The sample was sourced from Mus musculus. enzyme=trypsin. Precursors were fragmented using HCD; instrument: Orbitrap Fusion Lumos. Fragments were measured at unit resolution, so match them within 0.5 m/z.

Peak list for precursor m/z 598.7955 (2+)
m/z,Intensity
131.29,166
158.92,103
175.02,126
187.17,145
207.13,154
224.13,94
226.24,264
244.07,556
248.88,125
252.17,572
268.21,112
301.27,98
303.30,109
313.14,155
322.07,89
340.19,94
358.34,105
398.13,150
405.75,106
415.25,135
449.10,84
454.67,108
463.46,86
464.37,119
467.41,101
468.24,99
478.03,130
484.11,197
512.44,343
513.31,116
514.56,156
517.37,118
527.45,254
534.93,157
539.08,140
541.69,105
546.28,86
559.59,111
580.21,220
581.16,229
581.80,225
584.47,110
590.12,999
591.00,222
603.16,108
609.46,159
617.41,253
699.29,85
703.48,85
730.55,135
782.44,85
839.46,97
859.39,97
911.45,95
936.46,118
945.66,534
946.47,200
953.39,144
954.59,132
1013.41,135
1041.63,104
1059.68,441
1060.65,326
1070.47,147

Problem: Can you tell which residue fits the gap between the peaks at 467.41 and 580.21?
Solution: Observed difference: 112.80. Matching residue: leucine or isoleucine (L/I). Residue mass: 113.08.

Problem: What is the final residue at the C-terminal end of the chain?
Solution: Lysine, i.e. K.

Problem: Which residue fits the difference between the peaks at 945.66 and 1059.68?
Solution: Gap: 114.02 | Match: asparagine (N) | Residue mass: 114.04

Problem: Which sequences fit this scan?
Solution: HNSQLCVGNPK
Est. probability: 0.99

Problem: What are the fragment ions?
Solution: 224.13: a2; 226.24: y2-H2O; 244.07: y2; 252.17: b2; 322.07: b3-NH3; 340.19: y3-H2O; 358.34: y3; 415.25: y4; 467.41: b4; 514.56: y5; 580.21: b5; 590.12: prec-H2O++; 617.41: y6; 730.55: y7; 782.44: b7; 839.46: b8; 936.46: b9-NH3; 945.66: y9; 946.47: y9 M+1; 953.39: b9; 1041.63: y10-H2O; 1059.68: y10; 1060.65: y10 M+1

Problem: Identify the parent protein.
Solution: Chymase (Cma1, P21844), residues 183 to 193.

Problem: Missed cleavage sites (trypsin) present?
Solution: Zero.